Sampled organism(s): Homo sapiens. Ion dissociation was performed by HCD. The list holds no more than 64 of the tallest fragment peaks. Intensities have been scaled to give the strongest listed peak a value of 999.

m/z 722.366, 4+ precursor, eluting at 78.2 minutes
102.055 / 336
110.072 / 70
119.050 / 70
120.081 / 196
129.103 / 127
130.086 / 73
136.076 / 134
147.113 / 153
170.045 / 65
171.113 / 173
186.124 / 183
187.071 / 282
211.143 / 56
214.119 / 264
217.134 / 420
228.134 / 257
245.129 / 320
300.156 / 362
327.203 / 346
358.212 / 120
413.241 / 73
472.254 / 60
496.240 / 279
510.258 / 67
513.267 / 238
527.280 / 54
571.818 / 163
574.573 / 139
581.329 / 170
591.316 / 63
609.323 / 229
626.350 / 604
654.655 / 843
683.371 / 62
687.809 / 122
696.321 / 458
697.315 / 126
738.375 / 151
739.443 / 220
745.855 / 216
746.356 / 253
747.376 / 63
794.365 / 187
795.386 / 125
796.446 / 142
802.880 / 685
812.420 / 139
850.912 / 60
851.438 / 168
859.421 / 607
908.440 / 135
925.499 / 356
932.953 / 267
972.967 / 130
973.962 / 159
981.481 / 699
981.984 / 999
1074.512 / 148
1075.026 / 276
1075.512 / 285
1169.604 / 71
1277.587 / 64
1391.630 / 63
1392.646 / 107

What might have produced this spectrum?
{"LGEINVIGEPFLNVNC[Carbamidomethyl]EHIKSFDKN": "very high"}

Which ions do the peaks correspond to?
immonium E 102.055
immonium H 110.072
immonium F 120.081
b2 171.113
internal NV-CO 186.124
internal GE 187.071
internal NV 214.119
internal PF-CO 217.134
internal IN 228.134
internal PF 245.129
b3 300.156
internal INV 327.203
internal PFL 358.212
b4 413.241
internal PFLN 472.254
b5-NH3 510.258
b5 527.280
b6-NH3 609.323
b6 626.350
y16^3 654.655
y11-NH3^2 687.809
y11^2 696.321
y6 738.375
b7 739.443
y12^2 745.855
y12^2 M+1 746.356
y13-NH3^2 794.365
b8 796.446
y13^2 802.880
y14-NH3^2 850.912
y14^2 859.421
b9 925.499
y15^2 932.953
y16-NH3^2 972.967
y16^2 981.481
y16^2 M+1 981.984
y18^2 1074.512
b19^2 1075.026
b11 1169.604
y10 1277.587
y11 1391.630

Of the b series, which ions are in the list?
b2, b3, b4, b5, b6, b7, b8, b9, b11 and b19.

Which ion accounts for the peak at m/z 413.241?
The signal at m/z 413.241 corresponds to b4, namely the first 4 residues (LGEI), charge 1+.